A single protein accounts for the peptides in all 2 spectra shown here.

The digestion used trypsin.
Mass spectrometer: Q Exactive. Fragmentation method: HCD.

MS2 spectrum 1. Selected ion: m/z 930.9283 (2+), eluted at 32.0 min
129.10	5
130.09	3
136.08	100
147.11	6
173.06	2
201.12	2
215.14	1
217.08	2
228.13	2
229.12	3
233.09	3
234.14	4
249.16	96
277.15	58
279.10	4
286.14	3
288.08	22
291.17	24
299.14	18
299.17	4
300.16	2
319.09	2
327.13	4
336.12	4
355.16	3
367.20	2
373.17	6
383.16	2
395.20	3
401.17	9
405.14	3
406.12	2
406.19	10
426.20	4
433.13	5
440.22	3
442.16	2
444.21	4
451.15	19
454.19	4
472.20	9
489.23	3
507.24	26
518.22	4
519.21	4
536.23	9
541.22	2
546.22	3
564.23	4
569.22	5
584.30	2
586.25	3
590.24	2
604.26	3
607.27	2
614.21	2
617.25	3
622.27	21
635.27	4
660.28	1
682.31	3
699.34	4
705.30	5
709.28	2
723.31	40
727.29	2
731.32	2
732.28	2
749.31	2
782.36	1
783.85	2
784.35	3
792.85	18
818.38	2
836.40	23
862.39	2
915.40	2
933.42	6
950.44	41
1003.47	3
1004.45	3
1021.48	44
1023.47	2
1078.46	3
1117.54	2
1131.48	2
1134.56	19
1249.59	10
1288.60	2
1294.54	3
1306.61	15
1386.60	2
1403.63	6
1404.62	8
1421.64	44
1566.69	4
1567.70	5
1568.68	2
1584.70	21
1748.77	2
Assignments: 129.10 -> y1-H2O, 130.09 -> y1-NH3, 136.08 -> Imm-Y, 147.11 -> y1, 173.06 -> internal-N[Deamidated]G, 201.12 -> internal-DL-CO, 215.14 -> internal-LT, 217.08 -> internal-TD, 228.13 -> internal-NL, 229.12 -> internal-DL, 234.14 -> y2, 249.16 -> a2, 277.15 -> b2, 279.10 -> internal-YN[Deamidated], 286.14 -> internal-GDL, 288.08 -> internal-N[Deamidated]GD, 291.17 -> y3, 299.14 -> internal-YY-CO, 299.17 -> internal-LAN, 300.16 -> internal-DLA, 327.13 -> internal-YY, 336.12 -> internal-YN[Deamidated]G, 401.17 -> internal-N[Deamidated]GDL, 406.19 -> y4, 440.22 -> b3, 442.16 -> internal-YYN[Deamidated], 444.21 -> internal-NLTD, 451.15 -> internal-YN[Deamidated]GD, 489.23 -> y5-H2O, 507.24 -> y5, 604.26 -> y6-H2O, 622.27 -> y6, 705.30 -> y7-H2O, 709.28 -> b6-H2O, 723.31 -> y7, 727.29 -> b6, 783.85 -> y15-H2O²⁺, 784.35 -> y15-NH3²⁺, 792.85 -> y15²⁺, 818.38 -> y8-H2O, 836.40 -> y8, 933.42 -> y9-NH3, 950.44 -> y9, 1003.47 -> y10-H2O, 1004.45 -> y10-NH3, 1021.48 -> y10, 1117.54 -> y11-NH3, 1134.56 -> y11, 1249.59 -> y12, 1288.60 -> y13-H2O, 1306.61 -> y13, 1403.63 -> y14-H2O, 1404.62 -> y14-NH3, 1421.64 -> y14, 1566.69 -> y15-H2O, 1567.70 -> y15-H2O isotope, 1584.70 -> y15
Suggested sequence: IYYN[Deamidated]GDLANLTDTDGSK, 99%

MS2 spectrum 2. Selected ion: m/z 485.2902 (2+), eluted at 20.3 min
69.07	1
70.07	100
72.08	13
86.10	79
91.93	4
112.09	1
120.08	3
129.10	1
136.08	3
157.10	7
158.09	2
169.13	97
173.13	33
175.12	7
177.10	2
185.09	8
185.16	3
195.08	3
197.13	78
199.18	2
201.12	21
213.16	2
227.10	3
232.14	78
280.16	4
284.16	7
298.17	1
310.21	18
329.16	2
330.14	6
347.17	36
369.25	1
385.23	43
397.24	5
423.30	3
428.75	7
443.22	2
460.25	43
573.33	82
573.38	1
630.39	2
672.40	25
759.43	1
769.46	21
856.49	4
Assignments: 70.07 -> Imm-P, 72.08 -> Imm-V, 86.10 -> Imm-L/I, 112.09 -> Imm-R-NH3, 157.10 -> internal-SP-CO, 158.09 -> y1-NH3, 169.13 -> internal-PV-CO, 173.13 -> a2, 175.12 -> y1, 185.09 -> internal-SP, 185.16 -> internal-VI-CO, 197.13 -> internal-PV, 201.12 -> b2, 213.16 -> internal-VI, 232.14 -> y2, 280.16 -> b3-H2O, 284.16 -> internal-SPV, 298.17 -> b3, 310.21 -> internal-PVI, 329.16 -> y3-H2O, 330.14 -> y3-NH3, 347.17 -> y3, 369.25 -> a4, 385.23 -> y7²⁺, 397.24 -> b4, 423.30 -> internal-PVII, 428.75 -> y8²⁺, 443.22 -> y4-NH3, 460.25 -> y4, 573.33 -> y5, 672.40 -> y6, 769.46 -> y7, 856.49 -> y8
Suggested sequence: ISPVIIN[Deamidated]GR, 99%

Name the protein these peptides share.
Copper amine oxidase-like domain-containing protein (Cthe_2383, A3DI06, Acetivibrio thermocellus).

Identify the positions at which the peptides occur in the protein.
IYYNGDLANLTDTDGSK (44-60), ISPVIINGR (61-69).

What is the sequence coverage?
Coverage by residue: 26 of 304 (9%).